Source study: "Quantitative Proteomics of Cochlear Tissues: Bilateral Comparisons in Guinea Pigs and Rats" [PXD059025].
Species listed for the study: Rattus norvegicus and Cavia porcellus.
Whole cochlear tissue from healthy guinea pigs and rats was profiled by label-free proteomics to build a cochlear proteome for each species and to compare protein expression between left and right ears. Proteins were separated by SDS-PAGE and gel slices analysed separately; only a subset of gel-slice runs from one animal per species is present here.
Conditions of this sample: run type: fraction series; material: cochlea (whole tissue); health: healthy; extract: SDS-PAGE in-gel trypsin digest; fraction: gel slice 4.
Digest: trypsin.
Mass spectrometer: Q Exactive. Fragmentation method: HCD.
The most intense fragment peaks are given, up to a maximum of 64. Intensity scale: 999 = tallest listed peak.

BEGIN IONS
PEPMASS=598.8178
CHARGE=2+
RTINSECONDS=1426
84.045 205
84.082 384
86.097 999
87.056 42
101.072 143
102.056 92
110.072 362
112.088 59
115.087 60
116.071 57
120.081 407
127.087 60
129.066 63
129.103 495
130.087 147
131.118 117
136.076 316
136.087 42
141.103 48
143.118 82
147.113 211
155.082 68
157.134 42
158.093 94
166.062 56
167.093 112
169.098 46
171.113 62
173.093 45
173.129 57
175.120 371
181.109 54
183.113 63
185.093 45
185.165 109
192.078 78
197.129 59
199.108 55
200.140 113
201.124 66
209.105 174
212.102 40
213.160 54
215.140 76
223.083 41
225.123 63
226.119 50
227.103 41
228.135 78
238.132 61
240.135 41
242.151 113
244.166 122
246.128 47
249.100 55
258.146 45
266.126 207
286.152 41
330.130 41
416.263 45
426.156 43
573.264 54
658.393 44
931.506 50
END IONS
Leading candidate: AH(cam)C(cam)ILEIQR (0.45) / (cam)-AHC(cam)ILEIQR (0.40)
The doubt is over which residue is modified.
Protein match: Albumin (ALB, Q6WDN9)
Location: 311-319
Precursor neutral mass: 1195.621 Da
Fragment annotation (top candidate): imm. L/I (86.097), y1 (175.120), imm. H (110.072), b2 (266.126), imm. E-H2O (84.045), imm. Q (101.072), y1-NH3 (158.093), imm. E (102.056), a2 (238.132), imm. R-NH3 (112.088), y7 (931.506), y3 (416.263), y5 (658.393), b3 (426.156), y2-NH3 (286.152)